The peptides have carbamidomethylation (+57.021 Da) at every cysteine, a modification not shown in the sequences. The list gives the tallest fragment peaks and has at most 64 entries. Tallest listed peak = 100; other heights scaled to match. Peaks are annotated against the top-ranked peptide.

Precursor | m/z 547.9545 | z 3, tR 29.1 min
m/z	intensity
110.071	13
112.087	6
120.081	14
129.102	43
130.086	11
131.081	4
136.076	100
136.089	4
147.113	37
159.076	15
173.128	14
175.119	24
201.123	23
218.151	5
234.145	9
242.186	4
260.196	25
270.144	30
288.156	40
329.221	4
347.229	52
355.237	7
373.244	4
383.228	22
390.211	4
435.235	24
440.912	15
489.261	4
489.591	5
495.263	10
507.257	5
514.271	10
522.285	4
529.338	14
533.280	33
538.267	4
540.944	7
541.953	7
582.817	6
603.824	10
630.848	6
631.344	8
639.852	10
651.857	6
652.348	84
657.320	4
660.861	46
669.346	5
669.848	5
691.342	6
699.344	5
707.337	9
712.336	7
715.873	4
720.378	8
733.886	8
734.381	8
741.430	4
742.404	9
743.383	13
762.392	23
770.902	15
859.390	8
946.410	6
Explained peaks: {"y1": 175.119, "y6": 741.430, "y10++": 660.861, "y10+++": 440.912, "y11+++": 495.263, "y12++": 770.902, "y12+++": 514.271, "b2": 159.076, "b11++": 669.848, "b12++": 734.381, "y8-NH3++": 522.285, "y9-NH3++": 603.824, "y10-H2O++": 651.857, "y10-NH3++": 652.348, "y11-NH3++": 733.886, "y12-NH3++": 762.392, "a2": 131.081, "precursor-H2O+++": 541.953, "immonium R-NH3": 112.087, "immonium Y": 136.076}
Candidate: TGYPYRYPALRER, 99%
PTMs: none; Calculated mass: 1640.8423 Da; Precursor mass error: -0.4 ppm; Matched intensity: 41%; Backbone bonds with an ion: 6 of 12; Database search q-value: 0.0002; Protein match: Alpha-adducin (Add1, Q9QYC0); Observed mass: 1640.842 Da

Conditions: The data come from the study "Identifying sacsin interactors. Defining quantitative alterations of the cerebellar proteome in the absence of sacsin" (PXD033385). The study covers Homo sapiens and Mus musculus. The study asks what sacsin, the protein lost in the neurodegenerative ataxia ARSACS, does in neurons. Endogenous sacsin was immunoprecipitated from SH-SY5Y cells differentiated into neurons, with SACS knockout cells as the negative control, to find its interactors. Label-free proteomics compared cerebella of 5-month-old Sacs knockout and wild-type mice (3 each, each injected twice). The sample: strain: C57BL/6; material: cerebellum; genotype: Sacs knockout; extract: whole tissue lysate (8 M urea); method: Orbitrap Exploris 480. Peptides were produced with trypsin as the protease. Acquired with HCD fragmentation.